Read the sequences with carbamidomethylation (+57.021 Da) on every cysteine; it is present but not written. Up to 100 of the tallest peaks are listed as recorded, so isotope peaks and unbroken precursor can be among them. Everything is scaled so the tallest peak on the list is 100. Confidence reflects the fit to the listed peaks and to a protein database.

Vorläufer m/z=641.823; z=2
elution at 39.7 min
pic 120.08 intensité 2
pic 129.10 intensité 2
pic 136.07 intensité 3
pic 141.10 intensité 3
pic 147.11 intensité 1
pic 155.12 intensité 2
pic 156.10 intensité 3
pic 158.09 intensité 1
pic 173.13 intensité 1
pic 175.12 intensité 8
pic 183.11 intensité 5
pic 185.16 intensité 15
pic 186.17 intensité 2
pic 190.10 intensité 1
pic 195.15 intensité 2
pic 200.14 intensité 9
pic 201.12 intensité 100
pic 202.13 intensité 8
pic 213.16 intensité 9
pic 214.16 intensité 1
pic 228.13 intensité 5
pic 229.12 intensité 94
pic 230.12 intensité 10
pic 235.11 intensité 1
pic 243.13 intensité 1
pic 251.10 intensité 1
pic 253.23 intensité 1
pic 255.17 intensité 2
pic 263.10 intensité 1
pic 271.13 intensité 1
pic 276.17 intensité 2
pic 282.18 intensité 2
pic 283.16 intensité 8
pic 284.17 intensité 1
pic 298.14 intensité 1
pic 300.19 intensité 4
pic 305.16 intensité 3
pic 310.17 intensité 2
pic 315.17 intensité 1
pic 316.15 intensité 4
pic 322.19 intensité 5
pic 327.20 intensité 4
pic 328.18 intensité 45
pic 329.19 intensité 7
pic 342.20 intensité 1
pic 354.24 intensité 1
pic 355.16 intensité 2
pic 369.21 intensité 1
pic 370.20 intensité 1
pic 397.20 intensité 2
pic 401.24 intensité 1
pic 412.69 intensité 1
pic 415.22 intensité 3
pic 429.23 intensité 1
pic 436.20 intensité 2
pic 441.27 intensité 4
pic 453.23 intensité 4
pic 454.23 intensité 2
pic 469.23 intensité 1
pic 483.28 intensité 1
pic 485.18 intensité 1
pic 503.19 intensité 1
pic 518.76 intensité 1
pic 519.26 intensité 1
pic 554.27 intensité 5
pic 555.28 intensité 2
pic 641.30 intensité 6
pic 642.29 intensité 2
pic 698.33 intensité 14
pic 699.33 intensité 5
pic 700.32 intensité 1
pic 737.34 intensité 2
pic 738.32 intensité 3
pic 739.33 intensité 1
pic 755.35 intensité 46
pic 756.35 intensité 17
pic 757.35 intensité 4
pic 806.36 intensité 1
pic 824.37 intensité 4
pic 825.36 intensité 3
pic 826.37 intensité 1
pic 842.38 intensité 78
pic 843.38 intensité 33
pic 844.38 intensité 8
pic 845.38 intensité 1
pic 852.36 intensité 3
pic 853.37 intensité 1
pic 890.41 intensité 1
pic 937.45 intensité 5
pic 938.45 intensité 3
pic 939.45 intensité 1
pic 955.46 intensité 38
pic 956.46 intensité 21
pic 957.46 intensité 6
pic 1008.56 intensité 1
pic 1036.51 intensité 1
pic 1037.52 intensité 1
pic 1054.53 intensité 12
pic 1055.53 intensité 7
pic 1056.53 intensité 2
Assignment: N[+0.9840]IVLSGGSTMFR (prob. 99%)
Mods: deamidation on N1 | Formula: C55H91N15O18S | Calculated mass: 1281.6387 Da | Protein's organism: Homo sapiens | Order not shown by the fragments: N1-I2, G7-S8
Matched peaks: 175.12 -> y(1); 322.19 -> y(2); 453.23 -> y(3); 554.27 -> y(4); 698.33 -> y(6); 755.35 -> y(7); 842.38 -> y(8); 955.46 -> y(9); 1054.53 -> y(10); 229.12 -> b(2); 328.18 -> b(3); 441.27 -> b(4); 158.09 -> y(1)-NH3; 305.16 -> y(2)-NH3; 436.20 -> y(3)-NH3; 737.34 -> y(7)-H2O; 738.32 -> y(7)-NH3; 824.37 -> y(8)-H2O; 412.69 -> y(8)-H2O(2+); 937.45 -> y(9)-H2O; 469.23 -> y(9)-H2O(2+); 1036.51 -> y(10)-H2O; 518.76 -> y(10)-H2O(2+); 310.17 -> b(3)-H2O; 201.12 -> a(2); 300.19 -> a(3); 185.16 -> internal IV-CO; 213.16 -> internal IV; 315.17 -> internal LSGG; 120.08 -> imm. F; 186.17 -> internal IV-CO iso1; 202.13 -> a(2) iso1; 214.16 -> internal IV iso1; 230.12 -> b(2) iso1; 329.19 -> b(3) iso1; 454.23 -> y(3) iso1; 519.26 -> y(10)-H2O(2+) iso1; 555.28 -> y(4) iso1; 699.33 -> y(6) iso1; 739.33 -> y(7)-NH3 iso1; 756.35 -> y(7) iso1; 757.35 -> y(7) iso2; 825.36 -> y(8)-H2O iso1; 826.37 -> y(8)-H2O iso2; 843.38 -> y(8) iso1; 844.38 -> y(8) iso2; 845.38 -> y(8) iso3; 938.45 -> y(9)-H2O iso1; 939.45 -> y(9)-H2O iso2; 956.46 -> y(9) iso1; 957.46 -> y(9) iso2; 1037.52 -> y(10)-H2O iso1; 1055.53 -> y(10) iso1; 1056.53 -> y(10) iso2

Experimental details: The sample under study is from Homo sapiens. The protease used was trypsin. The technique used to fragment the peptides was HCD.